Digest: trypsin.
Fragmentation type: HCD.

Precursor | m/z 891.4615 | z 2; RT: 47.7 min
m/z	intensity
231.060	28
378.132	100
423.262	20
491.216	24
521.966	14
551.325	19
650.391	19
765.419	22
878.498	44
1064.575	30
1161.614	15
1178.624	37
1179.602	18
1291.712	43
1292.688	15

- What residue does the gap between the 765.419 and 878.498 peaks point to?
  The match is leucine or isoleucine (L/I): gap 113.079, residue mass 113.084.

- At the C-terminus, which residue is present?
  The residue is lysine (K).

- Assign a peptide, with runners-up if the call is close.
  DDFILNWLDVQYLK
Assignment confidence: 99%
Lower-ranked matches: nothing close

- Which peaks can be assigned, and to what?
  b2+	231.060
b3+	378.132
y3+	423.262
b4+	491.216
y4+	551.325
y5+	650.391
y6+	765.419
y7+	878.498
y8+	1064.575
y9+	1178.624
y10+	1291.712

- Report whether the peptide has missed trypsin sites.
  No.